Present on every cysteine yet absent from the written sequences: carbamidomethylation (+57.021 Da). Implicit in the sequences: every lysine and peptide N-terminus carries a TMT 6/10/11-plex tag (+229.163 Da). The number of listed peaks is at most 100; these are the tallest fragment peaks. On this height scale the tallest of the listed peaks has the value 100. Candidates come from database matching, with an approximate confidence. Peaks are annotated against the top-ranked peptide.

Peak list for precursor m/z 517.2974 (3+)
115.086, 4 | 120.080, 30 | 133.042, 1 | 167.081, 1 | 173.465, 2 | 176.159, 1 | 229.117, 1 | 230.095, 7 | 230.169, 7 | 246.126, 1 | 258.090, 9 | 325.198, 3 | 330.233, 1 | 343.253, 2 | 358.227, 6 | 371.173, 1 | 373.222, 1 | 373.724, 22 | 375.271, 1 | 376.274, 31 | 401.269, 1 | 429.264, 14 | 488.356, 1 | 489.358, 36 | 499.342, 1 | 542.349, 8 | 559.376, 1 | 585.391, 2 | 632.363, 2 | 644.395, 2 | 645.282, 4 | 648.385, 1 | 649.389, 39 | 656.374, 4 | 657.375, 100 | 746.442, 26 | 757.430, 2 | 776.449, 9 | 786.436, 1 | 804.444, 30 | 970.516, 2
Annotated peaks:
| m/z | ion |
|---|---|
| 657.375 | b4 |
| 649.389 | y3 |
| 489.358 | y2 |
| 376.274 | y1 |
| 804.444 | b5 |
| 120.080 | imm. F |
| 746.442 | y4 |
| 373.724 | y4 2+ |
| 429.264 | b2 |
| 258.090 | internal PC |
| 776.449 | a5 |
| 542.349 | b3 |
| 230.095 | internal PC-CO |
| 230.169 | whole tag |
| 358.227 | b1 |
| 325.198 | y3 2+ |
| 632.363 | y3-NH3 |
| 330.233 | a1 |
| 371.173 | internal PCL |
| 401.269 | a2 |
| 229.117 | internal LD |
| 133.042 | imm. C(cam) |
| 786.436 | b5-H2O |
Candidate sequences:
- QALDFPCLK (0.99)
Chemical formula: C65[13C]8H118N14[15N]2O18S; Monoisotopic mass: 1548.8740 Da; Error: -2.3 ppm; Explained intensity: 92%; Cleavages seen: 8 of 8; Measured neutral mass: 1548.870 Da; Order taken from the database: none

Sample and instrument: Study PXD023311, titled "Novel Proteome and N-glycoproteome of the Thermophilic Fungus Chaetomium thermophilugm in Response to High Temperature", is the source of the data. Organism(s): Thermochaetoides thermophila. Recorded for this sample: strain: CGMCC 3.17990; material: mycelium; medium: CCM medium; time: 3 days growth; temperature: 30, 50 and 55 °C mixed in one TMT set; fraction: 13. The peptides come from proteins digested with trypsin. MS instrument: Q Exactive Plus | fragmentation: HCD.